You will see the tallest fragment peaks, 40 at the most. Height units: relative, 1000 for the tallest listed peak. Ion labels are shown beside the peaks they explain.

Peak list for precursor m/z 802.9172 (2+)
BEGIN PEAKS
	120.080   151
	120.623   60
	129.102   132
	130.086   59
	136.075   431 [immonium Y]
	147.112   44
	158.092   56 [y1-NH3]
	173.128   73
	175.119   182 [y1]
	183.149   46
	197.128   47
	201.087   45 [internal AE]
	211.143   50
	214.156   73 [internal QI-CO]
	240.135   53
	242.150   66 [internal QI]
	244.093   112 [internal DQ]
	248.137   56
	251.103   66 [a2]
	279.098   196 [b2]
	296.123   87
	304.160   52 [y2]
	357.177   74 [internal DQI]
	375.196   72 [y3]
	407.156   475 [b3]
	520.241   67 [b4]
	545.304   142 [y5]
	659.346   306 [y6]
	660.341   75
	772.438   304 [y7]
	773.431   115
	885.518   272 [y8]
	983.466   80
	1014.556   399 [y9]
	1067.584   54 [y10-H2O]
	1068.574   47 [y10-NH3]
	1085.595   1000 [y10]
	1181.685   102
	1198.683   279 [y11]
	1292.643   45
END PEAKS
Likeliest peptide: YDQIAELLNGIAER (0.99)
Mods: none
Calculated monoisotopic mass: 1603.8206 Da
Error: -0.5 ppm
Bond coverage: 11 of 13
Observed mass: 1603.820 Da
Residues whose order the peaks leave open: Y1-D2, G10-I11

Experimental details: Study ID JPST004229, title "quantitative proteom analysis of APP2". The sample is from Arabidopsis thaliana. The study examines how Rubisco large subunit (RbcL) in Arabidopsis is processed at its N-terminus by chloroplast aminopeptidases (MetAP1C, AMPP2) and the acetyltransferase GNAT7. It asks how disrupting this pathway affects Rubisco assembly, stimulation and stability. This dataset is a quantitative proteome analysis related to AMPP2. Proteins were cut into peptides with trypsin. The peptide ions were fragmented by HCD; the mass spectrometer was Orbitrap Exploris 480.